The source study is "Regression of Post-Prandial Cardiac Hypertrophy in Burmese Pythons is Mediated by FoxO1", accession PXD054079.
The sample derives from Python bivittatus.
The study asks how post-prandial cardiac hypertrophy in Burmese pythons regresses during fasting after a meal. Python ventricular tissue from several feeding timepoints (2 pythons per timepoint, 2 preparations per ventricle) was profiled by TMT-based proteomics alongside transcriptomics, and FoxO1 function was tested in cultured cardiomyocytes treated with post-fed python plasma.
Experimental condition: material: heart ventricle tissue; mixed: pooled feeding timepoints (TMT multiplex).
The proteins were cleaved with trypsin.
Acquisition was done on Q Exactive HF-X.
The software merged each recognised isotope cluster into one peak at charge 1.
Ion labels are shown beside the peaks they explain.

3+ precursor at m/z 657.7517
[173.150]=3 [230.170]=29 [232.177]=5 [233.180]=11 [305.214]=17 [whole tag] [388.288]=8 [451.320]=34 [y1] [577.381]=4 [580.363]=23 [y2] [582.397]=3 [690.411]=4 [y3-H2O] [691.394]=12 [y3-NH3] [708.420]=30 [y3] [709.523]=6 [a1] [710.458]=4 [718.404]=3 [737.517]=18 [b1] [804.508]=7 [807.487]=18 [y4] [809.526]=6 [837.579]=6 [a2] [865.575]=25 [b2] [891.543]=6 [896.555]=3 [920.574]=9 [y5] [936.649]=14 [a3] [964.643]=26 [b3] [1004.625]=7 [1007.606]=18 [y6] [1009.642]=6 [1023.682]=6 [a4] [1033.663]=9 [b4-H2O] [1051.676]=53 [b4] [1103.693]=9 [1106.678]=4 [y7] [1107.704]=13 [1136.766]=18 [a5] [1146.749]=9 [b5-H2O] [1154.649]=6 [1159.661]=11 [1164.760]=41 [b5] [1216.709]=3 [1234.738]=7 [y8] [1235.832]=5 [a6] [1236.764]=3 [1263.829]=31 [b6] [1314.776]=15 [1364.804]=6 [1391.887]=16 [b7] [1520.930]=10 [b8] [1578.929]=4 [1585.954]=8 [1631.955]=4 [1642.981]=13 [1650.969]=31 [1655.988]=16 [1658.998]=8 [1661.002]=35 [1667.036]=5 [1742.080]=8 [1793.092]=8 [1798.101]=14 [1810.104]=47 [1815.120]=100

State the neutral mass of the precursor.
That works out to 1970.233 Da: (m/z − 1.00728) × 3.

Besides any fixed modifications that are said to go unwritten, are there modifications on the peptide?
Yes. To report: a TMTpro tag on the N-terminus, a TMTpro tag on K1 and a TMTpro tag on K9.

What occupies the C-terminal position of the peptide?
Residue: lysine (K).

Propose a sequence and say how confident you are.
(tmtpro)-K(tmtpro)QVSLVQEK(tmtpro) (99%)